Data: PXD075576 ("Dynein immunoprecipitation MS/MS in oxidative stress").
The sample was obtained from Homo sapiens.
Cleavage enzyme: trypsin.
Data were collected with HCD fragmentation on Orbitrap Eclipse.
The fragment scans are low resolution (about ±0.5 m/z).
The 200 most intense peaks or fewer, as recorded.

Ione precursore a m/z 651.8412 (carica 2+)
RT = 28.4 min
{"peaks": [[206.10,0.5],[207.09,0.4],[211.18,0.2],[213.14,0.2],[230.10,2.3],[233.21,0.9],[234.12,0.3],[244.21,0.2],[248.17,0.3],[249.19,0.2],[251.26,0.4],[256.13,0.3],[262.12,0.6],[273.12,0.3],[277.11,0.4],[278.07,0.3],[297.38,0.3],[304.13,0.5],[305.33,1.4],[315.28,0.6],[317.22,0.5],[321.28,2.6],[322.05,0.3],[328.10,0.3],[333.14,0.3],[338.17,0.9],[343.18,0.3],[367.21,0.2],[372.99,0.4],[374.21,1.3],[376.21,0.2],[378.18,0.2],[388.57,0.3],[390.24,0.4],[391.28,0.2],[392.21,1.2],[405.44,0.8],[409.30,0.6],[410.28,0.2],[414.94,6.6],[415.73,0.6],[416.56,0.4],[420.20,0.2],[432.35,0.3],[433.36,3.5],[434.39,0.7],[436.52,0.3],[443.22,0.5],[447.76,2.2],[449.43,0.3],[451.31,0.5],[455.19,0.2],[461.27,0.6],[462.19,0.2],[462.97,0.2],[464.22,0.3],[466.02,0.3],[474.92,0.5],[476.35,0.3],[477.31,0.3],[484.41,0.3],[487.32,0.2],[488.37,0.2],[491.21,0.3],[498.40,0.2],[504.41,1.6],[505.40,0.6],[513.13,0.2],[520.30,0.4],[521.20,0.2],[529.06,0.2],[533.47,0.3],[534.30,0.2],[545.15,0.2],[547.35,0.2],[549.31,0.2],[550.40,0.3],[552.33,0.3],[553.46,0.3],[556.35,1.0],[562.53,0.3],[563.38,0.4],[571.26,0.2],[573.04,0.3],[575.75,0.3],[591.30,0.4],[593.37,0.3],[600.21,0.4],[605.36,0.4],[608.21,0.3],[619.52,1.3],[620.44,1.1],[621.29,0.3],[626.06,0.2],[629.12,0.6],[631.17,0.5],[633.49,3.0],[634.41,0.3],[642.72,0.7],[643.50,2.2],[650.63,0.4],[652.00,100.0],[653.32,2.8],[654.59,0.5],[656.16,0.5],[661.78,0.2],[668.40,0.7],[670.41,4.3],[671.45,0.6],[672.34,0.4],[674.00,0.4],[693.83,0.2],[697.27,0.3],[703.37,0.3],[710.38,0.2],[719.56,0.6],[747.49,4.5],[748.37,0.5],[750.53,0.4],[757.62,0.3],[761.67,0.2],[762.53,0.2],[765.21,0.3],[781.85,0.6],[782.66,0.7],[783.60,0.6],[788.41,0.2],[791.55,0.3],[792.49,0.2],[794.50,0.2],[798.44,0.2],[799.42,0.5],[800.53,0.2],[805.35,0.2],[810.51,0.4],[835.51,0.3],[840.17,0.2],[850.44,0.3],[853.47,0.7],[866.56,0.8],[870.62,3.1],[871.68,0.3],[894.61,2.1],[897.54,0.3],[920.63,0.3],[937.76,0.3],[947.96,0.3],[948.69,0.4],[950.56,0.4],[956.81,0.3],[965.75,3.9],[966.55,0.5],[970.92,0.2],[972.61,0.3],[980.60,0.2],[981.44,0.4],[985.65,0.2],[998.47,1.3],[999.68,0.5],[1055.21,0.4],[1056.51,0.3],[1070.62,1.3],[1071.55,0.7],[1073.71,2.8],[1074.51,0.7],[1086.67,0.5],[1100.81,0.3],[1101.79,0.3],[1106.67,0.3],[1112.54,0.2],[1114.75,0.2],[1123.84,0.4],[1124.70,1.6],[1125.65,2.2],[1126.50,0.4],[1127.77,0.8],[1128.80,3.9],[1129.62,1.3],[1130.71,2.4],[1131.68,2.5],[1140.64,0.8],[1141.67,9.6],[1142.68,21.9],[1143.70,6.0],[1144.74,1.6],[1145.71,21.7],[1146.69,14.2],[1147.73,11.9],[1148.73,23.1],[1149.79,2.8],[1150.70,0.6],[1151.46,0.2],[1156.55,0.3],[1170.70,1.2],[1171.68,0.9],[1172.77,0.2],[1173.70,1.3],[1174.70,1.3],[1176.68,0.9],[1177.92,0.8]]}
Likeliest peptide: (+304.21)-QAENFAYR (probable, 90%)
Mods: a TMTpro tag on the N-terminus | Molecular formula: C52[13C]7H88N14[15N]2O17 | Precursor mass error: -0.8 ppm | Explained intensity: 12% | Bonds covered: 7 of 7 | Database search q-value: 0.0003 | Measured neutral mass: 1301.668 Da | Stretches of unproven order: none
Ions assigned: y3 at 409.30, y4 at 556.35, y5 at 670.41, y6 at 799.42, y7 at 870.62, b1 at 433.36, b2 at 504.41, b3 at 633.49, b4 at 747.49, b5 at 894.61, b6 at 965.75, b7 at 1128.80, y2-NH3 at 321.28, y7-NH3 at 853.47, a1 at 405.44, a4 at 719.56, a5 at 866.56, y3 isotope at 410.28, b1 isotope at 434.39, b2 isotope at 505.40, b3 isotope at 634.41, y5 isotope at 671.45, b4 isotope at 748.37, y6 isotope at 800.53, y7 isotope at 871.68, b7 isotope at 1129.62